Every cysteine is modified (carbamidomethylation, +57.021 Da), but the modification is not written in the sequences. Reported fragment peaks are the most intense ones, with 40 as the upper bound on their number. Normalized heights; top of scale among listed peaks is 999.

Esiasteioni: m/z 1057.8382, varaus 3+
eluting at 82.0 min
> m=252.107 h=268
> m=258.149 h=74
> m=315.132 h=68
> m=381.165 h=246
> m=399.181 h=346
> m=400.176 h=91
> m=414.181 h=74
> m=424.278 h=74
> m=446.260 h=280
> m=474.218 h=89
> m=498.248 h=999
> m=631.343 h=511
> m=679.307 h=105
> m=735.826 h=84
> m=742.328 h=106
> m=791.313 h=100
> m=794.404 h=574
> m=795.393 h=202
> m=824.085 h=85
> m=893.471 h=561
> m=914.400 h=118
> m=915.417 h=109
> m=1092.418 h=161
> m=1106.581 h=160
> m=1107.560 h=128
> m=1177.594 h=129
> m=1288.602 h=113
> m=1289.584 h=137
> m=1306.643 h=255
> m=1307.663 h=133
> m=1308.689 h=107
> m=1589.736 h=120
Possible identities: {"HNFVPM(ox)TAGTSEVSDYIEANVVYGQGLEK": "90%"}
PTMs: oxidation on M6; Elemental formula: C139H211N35O48S; Calculated mass: 3170.4866 Da; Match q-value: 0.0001; From protein: 3-oxoacyl-[acyl-carrier-protein] synthase 2 (fabF, A0A0H2UNK4); Precursor neutral mass: 3170.493 Da
Annotation:
m/z 446.260: y4
m/z 631.343: y6
m/z 794.404: y7
m/z 893.471: y8
m/z 1106.581: y10
m/z 1306.643: y12
m/z 252.107: b2
m/z 399.181: b3
m/z 498.248: b4
m/z 742.328: b6
m/z 258.149: y2-H2O
m/z 381.165: b3-H2O
m/z 315.132: internal-EAN

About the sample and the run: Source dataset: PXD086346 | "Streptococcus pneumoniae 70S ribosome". The sample was prepared from Streptococcus pneumoniae TIGR4. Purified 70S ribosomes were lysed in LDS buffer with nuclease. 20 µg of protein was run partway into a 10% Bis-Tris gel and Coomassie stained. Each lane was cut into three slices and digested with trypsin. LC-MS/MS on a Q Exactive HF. Recorded for this sample: strain: TIGR4; material: purified 70S ribosome; extract: in-gel trypsin digest, three gel slices. Cleaved with trypsin. Tandem mass spectra were obtained on Q Exactive HF.